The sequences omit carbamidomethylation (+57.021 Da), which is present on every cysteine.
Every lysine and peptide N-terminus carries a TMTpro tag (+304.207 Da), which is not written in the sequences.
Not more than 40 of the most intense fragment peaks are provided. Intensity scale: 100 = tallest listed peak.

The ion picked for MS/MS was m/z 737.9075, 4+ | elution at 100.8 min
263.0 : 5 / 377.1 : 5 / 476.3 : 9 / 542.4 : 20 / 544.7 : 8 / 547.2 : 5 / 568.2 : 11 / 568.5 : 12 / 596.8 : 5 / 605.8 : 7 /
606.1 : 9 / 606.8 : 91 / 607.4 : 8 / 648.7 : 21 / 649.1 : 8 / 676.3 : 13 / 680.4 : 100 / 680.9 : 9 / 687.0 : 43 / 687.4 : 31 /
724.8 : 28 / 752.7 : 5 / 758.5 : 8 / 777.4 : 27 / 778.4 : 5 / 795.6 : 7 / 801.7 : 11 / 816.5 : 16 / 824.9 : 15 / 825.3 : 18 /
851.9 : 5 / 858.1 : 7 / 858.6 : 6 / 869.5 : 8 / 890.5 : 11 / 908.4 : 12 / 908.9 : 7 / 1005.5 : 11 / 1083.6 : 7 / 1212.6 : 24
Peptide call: GVNAATELAHHLLALQDITEAVTTR [probable]
Modifications: only the fixed ones | Formula: C122[13C]7H215N35[15N]2O41 | Error: -1.4 ppm | Share of listed intensity explained: 53% | Backbone bonds with an ion: 11 of 24 | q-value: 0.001 | From protein: Putative peptidase (KY5_7738, A0A291QML6) | Protein positions: 200-224 | Order taken from the database: G1-A9, H10-L13, T23-R25
Peak labels:
ion	m/z
y3	377.1
y4	476.3
b14+++	568.5
b15+++	606.1
y16+++	606.8
b16+++	648.7
y6	676.3
b17+++	687.0
b18+++	724.8
y7	777.4
y7 iso1	778.4
b20+++	801.7
b13++	816.5
b21+++	825.3
b14++	851.9
y8	890.5
b15++	908.4
y9	1005.5

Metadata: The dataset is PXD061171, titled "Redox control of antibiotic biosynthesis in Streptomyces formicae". Source species: Streptomyces formicae. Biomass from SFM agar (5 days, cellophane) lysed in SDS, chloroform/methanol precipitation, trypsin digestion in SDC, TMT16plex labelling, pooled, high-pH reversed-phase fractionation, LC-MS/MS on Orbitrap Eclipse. The sample: material: whole-cell biomass; medium: SFM agar; time: 5 days growth. The proteins had been digested by trypsin. For these measurements the instrument was Orbitrap Eclipse and fragmentation was done by CID. Fragment masses are of low resolution, good to about 0.5 m/z.